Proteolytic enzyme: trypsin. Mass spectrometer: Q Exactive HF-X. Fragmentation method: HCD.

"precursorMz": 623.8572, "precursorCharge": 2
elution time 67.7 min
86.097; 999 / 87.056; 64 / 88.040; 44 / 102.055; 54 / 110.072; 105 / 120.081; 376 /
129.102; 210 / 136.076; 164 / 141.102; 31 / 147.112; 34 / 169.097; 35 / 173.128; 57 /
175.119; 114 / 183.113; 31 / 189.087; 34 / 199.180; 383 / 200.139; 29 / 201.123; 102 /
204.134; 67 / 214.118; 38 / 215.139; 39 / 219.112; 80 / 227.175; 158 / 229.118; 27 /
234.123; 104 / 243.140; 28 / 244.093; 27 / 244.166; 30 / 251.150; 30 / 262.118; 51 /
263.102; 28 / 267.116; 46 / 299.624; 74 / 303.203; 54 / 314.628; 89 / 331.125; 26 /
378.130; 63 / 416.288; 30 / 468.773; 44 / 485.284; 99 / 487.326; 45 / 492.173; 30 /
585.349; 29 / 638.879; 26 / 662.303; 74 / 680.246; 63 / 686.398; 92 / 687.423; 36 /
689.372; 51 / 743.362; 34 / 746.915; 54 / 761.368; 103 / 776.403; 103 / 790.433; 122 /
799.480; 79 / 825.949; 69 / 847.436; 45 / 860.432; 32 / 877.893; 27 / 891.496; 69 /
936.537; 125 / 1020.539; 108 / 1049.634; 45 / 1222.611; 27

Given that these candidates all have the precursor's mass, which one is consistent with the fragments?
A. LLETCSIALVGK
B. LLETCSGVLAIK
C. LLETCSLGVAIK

Option A: LLETCSIALVGK.

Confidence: 99%
Peaks accounted for:
- 86.10: imm L/I
- 102.06: imm E
- 129.10: y1-H2O
- 147.11: y1
- 199.18: a2
- 204.13: y2
- 227.18: b2
- 303.20: y3
- 416.29: y4
- 487.33: y5
- 891.50: y9
- 1020.54: y10
Further peaks fit a co-eluting peptide: TSKETDVVNFDDIASSENLLHLTANRPK (5+, m/z 623.72): b2 189.09, y2 244.17, y5 585.35, b6 662.30, y6 686.40, b7 761.37, y7 799.48, b8 860.43, y8 936.54